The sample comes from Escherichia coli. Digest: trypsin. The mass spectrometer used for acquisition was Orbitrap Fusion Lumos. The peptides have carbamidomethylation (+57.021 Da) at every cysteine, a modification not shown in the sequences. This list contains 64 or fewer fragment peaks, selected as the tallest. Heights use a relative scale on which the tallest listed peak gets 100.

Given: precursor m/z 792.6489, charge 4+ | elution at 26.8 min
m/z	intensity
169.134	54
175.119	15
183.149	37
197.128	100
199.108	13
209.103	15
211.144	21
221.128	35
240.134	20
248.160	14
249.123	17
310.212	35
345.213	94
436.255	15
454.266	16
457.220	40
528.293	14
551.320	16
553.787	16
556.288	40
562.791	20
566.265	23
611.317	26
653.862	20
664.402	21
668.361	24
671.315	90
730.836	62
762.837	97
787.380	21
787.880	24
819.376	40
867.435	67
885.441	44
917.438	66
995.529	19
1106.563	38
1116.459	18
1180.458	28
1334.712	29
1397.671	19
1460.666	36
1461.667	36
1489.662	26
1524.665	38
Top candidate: TFAHVDPVKEPIPVIPTCHYM[+15.9949]M[+15.9949]GGIPTK [probable, 90%]
PTMs: oxidation on M21 and oxidation on M22
Chemical formula: C143H223N35O40S3
Monoisotopic mass: 3166.5654 Da
Precursor mass error: +0.4 ppm
Cleavages seen: 13 of 27
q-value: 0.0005
Protein: Succinate dehydrogenase flavoprotein subunit (sdhA, P0AC43)
Precursor neutral mass: 3166.566 Da
Residues whose order the peaks leave open: T1-F2, A3-H4, P7-V8, P13-V14, P16-I25, T27-K28
Assignments:
169.134	54	internal PV-28
175.119	15	n/a
183.149	37	internal PI-28
197.128	100	internal PV
199.108	13	internal PT
209.103	15	internal AH
211.144	21	internal PI
221.128	35	a2
240.134	20	n/a
248.160	14	y2
249.123	17	b2
310.212	35	internal IPV
345.213	94	y3
436.255	15	n/a
454.266	16	internal PVKE
457.220	40	b4
528.293	14	a5
551.320	16	internal PVKEP
553.787	16	b10-18^2+
556.288	40	b5
562.791	20	b10^2+
566.265	23	n/a
611.317	26	b11^2+
653.862	20	n/a
664.402	21	internal PVKEPI
668.361	24	n/a
671.315	90	b6
730.836	62	y13-64^2+
762.837	97	y13^2+
787.380	21	y14-64^2+
787.880	24	y14-64^2+ iso1
819.376	40	y14^2+
867.435	67	b8
885.441	44	y16-64^2+
917.438	66	y16^2+
995.529	19	b9
1106.563	38	b10-18
1116.459	18	n/a
1180.458	28	n/a
1334.712	29	b12
1397.671	19	n/a
1460.666	36	y13-64
1461.667	36	y13-64 iso1
1489.662	26	n/a
1524.665	38	y13